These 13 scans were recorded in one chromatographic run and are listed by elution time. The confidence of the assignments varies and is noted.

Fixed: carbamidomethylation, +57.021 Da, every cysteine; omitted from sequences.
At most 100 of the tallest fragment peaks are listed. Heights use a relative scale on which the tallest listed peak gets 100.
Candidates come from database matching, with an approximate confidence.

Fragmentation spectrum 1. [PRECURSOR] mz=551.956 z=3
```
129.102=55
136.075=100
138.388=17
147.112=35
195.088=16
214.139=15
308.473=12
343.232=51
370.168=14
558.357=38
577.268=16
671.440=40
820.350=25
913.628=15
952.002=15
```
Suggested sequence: M[Oxidation]KETAENYLSKPVK
ID confidence: 90%
Stretches of unproven order: M1-A5, E6-N7, S10-K11, P12-V13
Assignments: 147.112 y1 | 343.232 y3 | 558.357 y5 | 671.440 y6 | 577.268 b5 | 820.350 b7 | 129.102 y1-H2O | 136.075 imm Y

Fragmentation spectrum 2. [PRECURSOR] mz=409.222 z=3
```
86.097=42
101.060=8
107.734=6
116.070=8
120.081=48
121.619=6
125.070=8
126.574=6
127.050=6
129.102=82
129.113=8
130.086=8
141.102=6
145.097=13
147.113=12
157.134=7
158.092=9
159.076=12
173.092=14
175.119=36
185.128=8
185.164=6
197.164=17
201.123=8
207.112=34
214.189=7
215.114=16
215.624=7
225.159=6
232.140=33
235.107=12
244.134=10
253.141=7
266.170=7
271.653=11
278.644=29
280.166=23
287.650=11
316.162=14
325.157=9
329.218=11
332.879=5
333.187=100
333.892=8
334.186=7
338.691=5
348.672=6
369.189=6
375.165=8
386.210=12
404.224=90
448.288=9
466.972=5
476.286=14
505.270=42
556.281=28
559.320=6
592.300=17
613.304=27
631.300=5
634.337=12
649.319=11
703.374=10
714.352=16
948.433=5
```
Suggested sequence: KISFTGSTATGR
ID confidence: 90%
Also possible: KLSFTGSTATGR 5%
The I/L forms fit the peaks equally well.
Stretches of unproven order: K1-S3
Assignments, taking the likeliest candidate: 175.119 y1 | 232.140 y2 | 333.187 y3 | 404.224 y4 | 505.270 y5 | 253.141 y5^2 | 592.300 y6 | 649.319 y7 | 329.218 b3 | 476.286 b4 | 158.092 y1-NH3 | 215.114 y2-NH3 | 316.162 y3-NH3 | 386.210 y4-H2O | 244.134 y5-H2O^2 | 287.650 y6-H2O^2 | 225.159 b2-NH3 | 559.320 b5-H2O | 280.166 b5-H2O^2 | 703.374 b7-H2O | 214.189 a2 | 448.288 a4 | 145.097 internal TA-CO | 159.076 internal TG | 173.092 internal TA | 201.123 internal IS | 207.112 internal SF-CO | 235.107 internal SF | 86.097 imm L/I | 120.081 imm F | 129.113 imm R

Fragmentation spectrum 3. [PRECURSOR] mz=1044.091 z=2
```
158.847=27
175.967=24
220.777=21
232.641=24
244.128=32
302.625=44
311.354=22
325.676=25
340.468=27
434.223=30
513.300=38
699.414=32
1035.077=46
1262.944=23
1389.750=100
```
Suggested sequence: VVDKAGKPIIEVEFKGETK
ID confidence: 60%
Also possible: anything else 40%
Assignments: 434.223 y4 | 1389.750 y12 | 513.300 b5 | 1035.077 prec-H2O^2 | 244.128 internal DK

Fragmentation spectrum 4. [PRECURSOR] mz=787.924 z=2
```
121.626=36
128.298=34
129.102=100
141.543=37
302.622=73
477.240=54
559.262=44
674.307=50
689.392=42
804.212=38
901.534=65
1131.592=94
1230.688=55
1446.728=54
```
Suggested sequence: KSEVDDIVLVGGSTR
ID confidence: 99%
Stretches of unproven order: S2-E3, I7-V8, L9-V10, G11-R15
Assignments: 477.240 y5 | 689.392 y7 | 901.534 y9 | 1131.592 y11 | 1230.688 y12 | 1446.728 y14 | 559.262 b5 | 674.307 b6

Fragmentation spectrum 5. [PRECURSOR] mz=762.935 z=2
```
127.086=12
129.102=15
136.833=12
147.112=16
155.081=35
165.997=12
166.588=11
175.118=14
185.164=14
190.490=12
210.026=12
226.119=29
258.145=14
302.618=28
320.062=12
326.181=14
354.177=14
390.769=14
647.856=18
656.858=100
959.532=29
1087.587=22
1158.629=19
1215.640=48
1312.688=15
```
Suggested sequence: LVPGAGATEIQLVEK
ID confidence: 90%
Stretches of unproven order: L1-V2, G6-A7, T8-E14
Assignments: 147.112 y1 | 959.532 y8 | 1087.587 y10 | 1158.629 y11 | 1215.640 y12 | 1312.688 y13 | 656.858 y13^2 | 129.102 y1-H2O | 258.145 y2-H2O | 647.856 y13-H2O^2 | 185.164 a2 | 127.086 internal PG-CO | 155.081 internal PG | 226.119 internal PGA | 354.177 internal PGAGA

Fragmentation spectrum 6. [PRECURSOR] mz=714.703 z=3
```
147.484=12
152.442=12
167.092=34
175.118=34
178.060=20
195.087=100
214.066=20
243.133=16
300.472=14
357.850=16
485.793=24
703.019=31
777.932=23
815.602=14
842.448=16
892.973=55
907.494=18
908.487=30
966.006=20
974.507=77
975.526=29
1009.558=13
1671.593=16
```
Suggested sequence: GHYTEGAELVDQVVDVVRR
ID confidence: 90%
Stretches of unproven order: G1-H2, G6-D11, Q12-R18
Assignments: 175.118 y1 | 485.793 y8^2 | 777.932 y14^2 | 842.448 y15^2 | 892.973 y16^2 | 974.507 y17^2 | 195.087 b2 | 167.092 a2 | 243.133 internal EL

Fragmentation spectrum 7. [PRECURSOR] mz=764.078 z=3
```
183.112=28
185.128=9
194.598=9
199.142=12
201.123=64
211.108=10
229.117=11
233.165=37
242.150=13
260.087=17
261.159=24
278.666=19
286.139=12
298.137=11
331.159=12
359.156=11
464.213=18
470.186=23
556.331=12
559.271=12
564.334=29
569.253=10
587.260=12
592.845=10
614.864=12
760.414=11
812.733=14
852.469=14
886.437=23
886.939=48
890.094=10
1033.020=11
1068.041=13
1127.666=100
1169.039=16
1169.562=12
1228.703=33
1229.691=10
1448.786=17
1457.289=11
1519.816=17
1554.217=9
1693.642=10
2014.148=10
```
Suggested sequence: EVSDGVIAAGYTPEALEILSKK
ID confidence: 90%
Stretches of unproven order: E1-V2, S3-V6, I7-A8, G10-Y11, P13-K22
Assignments: 1127.666 y10 | 564.334 y10^2 | 1228.703 y11 | 614.864 y11^2 | 1448.786 y13 | 1519.816 y14 | 760.414 y14^2 | 852.469 y16^2 | 229.117 b2 | 587.260 b6 | 211.108 b2-H2O | 298.137 b3-H2O | 470.186 b5-H2O | 569.253 b6-H2O | 201.123 a2 | 559.271 a6 | 185.128 internal IA | 260.087 internal SDG

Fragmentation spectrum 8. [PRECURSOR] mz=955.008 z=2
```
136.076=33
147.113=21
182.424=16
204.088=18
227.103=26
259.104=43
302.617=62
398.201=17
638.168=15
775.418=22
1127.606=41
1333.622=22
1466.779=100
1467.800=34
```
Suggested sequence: SNGLAPELPEDLYHLIK
ID confidence: 90%
Stretches of unproven order: S1-G3, L4-A5, P6-L8, P9-I16
Assignments: 147.113 y1 | 1127.606 y9 | 1466.779 y12 | 259.104 b3 | 227.103 internal PE | 136.076 imm Y

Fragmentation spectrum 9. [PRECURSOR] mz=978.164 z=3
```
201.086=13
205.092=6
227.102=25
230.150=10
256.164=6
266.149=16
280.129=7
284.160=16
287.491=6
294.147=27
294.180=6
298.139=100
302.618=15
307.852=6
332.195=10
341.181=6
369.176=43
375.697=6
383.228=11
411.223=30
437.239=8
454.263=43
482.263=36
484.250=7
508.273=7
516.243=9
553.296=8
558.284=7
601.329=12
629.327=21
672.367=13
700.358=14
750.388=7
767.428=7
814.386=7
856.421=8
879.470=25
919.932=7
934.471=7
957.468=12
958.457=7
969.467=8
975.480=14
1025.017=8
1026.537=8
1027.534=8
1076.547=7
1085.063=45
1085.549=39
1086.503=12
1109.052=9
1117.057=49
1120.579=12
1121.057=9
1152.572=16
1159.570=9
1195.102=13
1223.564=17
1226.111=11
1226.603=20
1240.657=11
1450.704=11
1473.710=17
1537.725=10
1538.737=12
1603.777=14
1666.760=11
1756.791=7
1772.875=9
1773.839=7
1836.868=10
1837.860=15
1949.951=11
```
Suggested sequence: APEALFAPSVLGLESGGIHETTFNSIM[Oxidation]K
ID confidence: 99%
Stretches of unproven order: A1-E3, P8-S9, G12-L13, G16-I18, T22-I26, M27-K28
Assignments: 294.147 y2 | 856.421 y7 | 957.468 y8 | 1086.503 y9 | 1223.564 y10 | 1450.704 y13 | 1537.725 y14 | 1666.760 y15 | 1836.868 y17 | 1949.951 y18 | 975.480 y18^2 | 1025.017 y19^2 | 1117.057 y21^2 | 1152.572 y22^2 | 1226.111 y23^2 | 298.139 b3 | 369.176 b4 | 482.263 b5 | 629.327 b6 | 700.358 b7 | 230.150 y2-CH4SO | 1159.570 y10-CH4SO | 1772.875 y17-CH4SO | 1085.063 y21-CH4SO^2 | 1120.579 y22-CH4SO^2 | 280.129 b3-H2O | 341.181 a4 | 454.263 a5 | 601.329 a6 | 672.367 a7 | 201.086 internal EA | 227.102 internal PE | 266.149 internal PSV-H2O | 284.160 internal PSV | 332.195 internal ALF | 411.223 internal PEAL | 1226.603 y23^2 M+1 | 1538.737 y14 M+1 | 1837.860 y17 M+1

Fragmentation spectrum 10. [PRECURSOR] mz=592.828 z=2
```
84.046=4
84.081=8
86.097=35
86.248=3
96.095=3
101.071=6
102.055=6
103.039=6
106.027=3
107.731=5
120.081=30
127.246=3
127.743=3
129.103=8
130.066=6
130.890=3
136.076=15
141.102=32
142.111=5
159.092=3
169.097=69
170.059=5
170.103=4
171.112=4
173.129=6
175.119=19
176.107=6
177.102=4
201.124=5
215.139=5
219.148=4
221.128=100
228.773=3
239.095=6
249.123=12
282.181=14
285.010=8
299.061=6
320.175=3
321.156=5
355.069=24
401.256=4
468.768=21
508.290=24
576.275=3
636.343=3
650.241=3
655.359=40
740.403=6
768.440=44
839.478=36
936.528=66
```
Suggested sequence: TFPALFGLYR
ID confidence: 99%
Stretches of unproven order: T1-F2, G7-Y9
Assignments: 175.119 y1 | 508.290 y4 | 655.359 y5 | 768.440 y6 | 839.478 y7 | 936.528 y8 | 468.768 y8^2 | 249.123 b2 | 321.156 y2-NH3 | 221.128 a2 | 141.102 internal PA-CO | 169.097 internal PA | 171.112 internal GL | 282.181 internal PAL | 86.097 imm L/I | 120.081 imm F | 136.076 imm Y | 170.103 internal PA M+1

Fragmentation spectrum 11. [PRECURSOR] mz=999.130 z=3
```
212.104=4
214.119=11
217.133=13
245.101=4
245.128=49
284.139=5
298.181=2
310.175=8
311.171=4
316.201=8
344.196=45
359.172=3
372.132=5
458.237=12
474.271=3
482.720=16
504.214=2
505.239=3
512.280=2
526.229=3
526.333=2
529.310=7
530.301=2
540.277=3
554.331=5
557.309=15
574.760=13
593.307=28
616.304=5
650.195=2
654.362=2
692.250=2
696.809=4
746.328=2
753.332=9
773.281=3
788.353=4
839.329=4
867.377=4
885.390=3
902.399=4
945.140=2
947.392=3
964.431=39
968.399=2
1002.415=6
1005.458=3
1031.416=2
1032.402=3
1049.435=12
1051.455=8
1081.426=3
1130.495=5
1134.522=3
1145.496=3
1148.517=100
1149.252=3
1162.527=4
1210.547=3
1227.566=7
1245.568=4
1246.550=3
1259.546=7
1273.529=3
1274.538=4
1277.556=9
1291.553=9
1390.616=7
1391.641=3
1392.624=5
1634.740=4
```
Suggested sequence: NVPFVPISGFNGDNM[Oxidation]LEPSPNCPWYK
ID confidence: 99%
Stretches of unproven order: N1-V2, I7-L16, P23-W24, Y25-K26
Assignments: 310.175 y2 | 593.307 y4 | 753.332 y5 | 867.377 y6 | 964.431 y7 | 482.720 y7^2 | 1051.455 y8 | 526.229 y8^2 | 1148.517 y9 | 574.760 y9^2 | 1277.556 y10 | 1391.641 y24^2 | 214.119 b2 | 311.171 b3 | 458.237 b4 | 557.309 b5 | 654.362 b6 | 947.392 y7-NH3 | 1130.495 y9-H2O | 1259.546 y10-H2O | 540.277 b5-NH3 | 529.310 a5 | 212.104 internal PN | 217.133 internal PF-CO | 245.128 internal PF | 284.139 internal PW | 344.196 internal VPF | 372.132 internal PNC | 504.214 internal NM[Oxidation]LE | 554.331 internal PFVPI | 616.304 internal PISGFN

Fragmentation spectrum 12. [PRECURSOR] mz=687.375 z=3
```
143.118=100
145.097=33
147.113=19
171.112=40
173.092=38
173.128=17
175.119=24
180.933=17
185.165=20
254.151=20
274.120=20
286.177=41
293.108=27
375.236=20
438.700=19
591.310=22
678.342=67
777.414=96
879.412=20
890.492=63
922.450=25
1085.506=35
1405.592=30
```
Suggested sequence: LLMANGELTNILVSTDVTR
ID confidence: 90%
Stretches of unproven order: L1-I11, T15-D16, V17-T18
Assignments: 175.119 y1 | 375.236 y3 | 591.310 y5 | 678.342 y6 | 777.414 y7 | 890.492 y8

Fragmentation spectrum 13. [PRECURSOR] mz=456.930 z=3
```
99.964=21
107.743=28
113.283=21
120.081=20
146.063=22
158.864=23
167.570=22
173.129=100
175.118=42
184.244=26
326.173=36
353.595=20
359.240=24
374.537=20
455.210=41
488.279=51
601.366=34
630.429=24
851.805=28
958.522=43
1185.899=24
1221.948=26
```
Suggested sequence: SIPLDEIIEIAR
ID confidence: 90%
Stretches of unproven order: S1-L4, D5-I7, I10-A11
Assignments: 175.118 y1 | 359.240 y3 | 488.279 y4 | 601.366 y5 | 958.522 y8 | 173.129 a2 | 326.173 internal PLD | 455.210 internal PLDE

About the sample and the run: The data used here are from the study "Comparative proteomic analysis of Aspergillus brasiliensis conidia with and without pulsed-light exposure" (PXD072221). The sample originates from Aspergillus brasiliensis CBS 101740. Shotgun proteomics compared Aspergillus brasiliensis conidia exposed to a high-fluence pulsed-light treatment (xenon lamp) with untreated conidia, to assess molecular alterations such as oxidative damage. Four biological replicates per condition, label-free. Conditions of this sample: strain: CBS 101740; material: conidia; treatment: pulsed light; dose: 1.24 J/cm2. Proteins were cut into peptides with trypsin. What were the spectra measured on? Q Exactive HF.